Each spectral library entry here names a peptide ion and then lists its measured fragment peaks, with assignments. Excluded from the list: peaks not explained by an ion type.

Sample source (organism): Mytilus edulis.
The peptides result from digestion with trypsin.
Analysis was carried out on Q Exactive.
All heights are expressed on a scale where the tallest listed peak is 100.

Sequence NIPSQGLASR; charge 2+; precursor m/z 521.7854
84.045 -- 7 <imm. Q-NH3>
86.096 -- 51 <imm. L/I>
87.055 -- 2 <a1>
101.071 -- 7 <imm. Q>
112.086 -- 3 <imm. R-NH3>
157.096 -- 8 <int. PS-CO>
158.092 -- 5 <y1-NH3>
175.118 -- 23 <y1>
185.091 -- 7 <int. PS>
200.139 -- 83 <a2>
216.097 -- 2 <int. SQ>
228.133 -- 6 <b2>
295.139 -- 4 <int. PSQ-H2O>
307.173 -- 2 <b3-H2O>
313.150 -- 2 <int. PSQ>
333.187 -- 4 <y3>
399.709 -- 2 <y8-NH3++>
408.221 -- 20 <y8++>
446.271 -- 2 <y4>
503.292 -- 17 <y5>
614.328 -- 4 <y6-NH3>
631.350 -- 18 <y6>
700.367 -- 2 <y7-H2O>
701.359 -- 2 <y7-NH3>
718.381 -- 30 <y7>
797.426 -- 4 <y8-H2O>
798.410 -- 6 <y8-NH3>
815.434 -- 100 <y8>
Chance of being right: 0.99

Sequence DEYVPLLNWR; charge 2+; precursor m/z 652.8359
102.055 -- 4 <imm. E>
136.075 -- 52 <imm. Y>
159.091 -- 3 <imm. W>
175.118 -- 6 <y1>
183.148 -- 6 <int. PL-CO>
211.143 -- 6 <int. PL>
217.081 -- 16 <a2>
245.076 -- 57 <b2>
324.227 -- 1 <int. PLL>
344.170 -- 1 <y2-NH3>
361.195 -- 3 <y2>
380.145 -- 1 <a3>
399.733 -- 5 <y6++>
408.139 -- 18 <b3>
438.267 -- 2 <int. PLLN>
458.211 -- 2 <y3-NH3>
475.237 -- 3 <y3>
588.321 -- 6 <y4>
624.347 -- 1 <int. PLLNW>
701.405 -- 4 <y5>
781.433 -- 5 <y6-NH3>
798.459 -- 100 <y6>
897.524 -- 8 <y7>
1060.590 -- 5 <y8>
Chance of being right: 0.99

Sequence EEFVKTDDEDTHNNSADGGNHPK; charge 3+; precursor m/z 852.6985
226.154 -- 17 <y2-H2O>
229.093 -- 15 <int. NN>
231.096 -- 30 <a2>
241.081 -- 26 <b2-H2O>
244.164 -- 87 <y2>
259.091 -- 100 <b2>
366.150 -- 15 <int. HNN>
381.224 -- 15 <y3>
388.149 -- 39 <b3-H2O>
406.159 -- 81 <b3>
505.220 -- 17 <b4>
609.307 -- 66 <y6>
615.764 -- 9 <y12-NH3++>
624.281 -- 26 <y12++>
674.796 -- 35 <y13++>
723.311 -- 18 <y14-H2O++>
724.339 -- 25 <y7>
795.365 -- 27 <y8>
846.692 -- 13 <prec-H2O+++>
847.024 -- 23 <prec-NH3+++>
854.344 -- 9 <y16++>
854.840 -- 14 <y16++ M+1>
882.403 -- 46 <y9>
953.878 -- 22 <y18-NH3++>
962.383 -- 44 <y18++>
996.442 -- 42 <y10>
1017.911 -- 15 <y19-NH3++>
1026.439 -- 36 <y19++>
1076.456 -- 16 <b9-NH3>
1093.461 -- 24 <b9>
1110.490 -- 76 <y11>
1208.496 -- 21 <b10>
Chance of being right: 0.99

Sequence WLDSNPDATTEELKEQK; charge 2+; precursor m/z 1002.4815
159.091 -- 18 <imm. W>
213.086 -- 3 <int. PD>
257.161 -- 4 <y2-H2O>
258.144 -- 5 <y2-NH3>
272.175 -- 39 <a2>
275.171 -- 3 <y2>
284.122 -- 5 <int. PDA>
300.170 -- 10 <b2>
317.107 -- 3 <int. DSN>
385.170 -- 4 <int. PDAT>
386.202 -- 13 <y3-H2O>
398.169 -- 18 <int. NPDA>
404.214 -- 4 <y3>
415.196 -- 12 <b3>
484.217 -- 3 <b4-H2O>
532.308 -- 17 <y4>
598.254 -- 3 <b5-H2O>
599.252 -- 3 <b5-NH3>
616.269 -- 10 <b5>
645.393 -- 18 <y5>
694.844 -- 13 <y12++>
774.429 -- 13 <y6>
852.901 -- 3 <y15++>
983.409 -- 3 <b9-NH3>
1004.516 -- 10 <y8>
1105.571 -- 18 <y9>
1176.617 -- 21 <y10>
1273.606 -- 4 <y11-H2O>
1291.639 -- 10 <y11>
1370.696 -- 9 <y12-H2O>
1388.686 -- 100 <y12>
1502.717 -- 9 <y13>
1589.756 -- 5 <y14>
1704.796 -- 12 <y15>
1705.787 -- 16 <y15 M+1>
Chance of being right: 0.99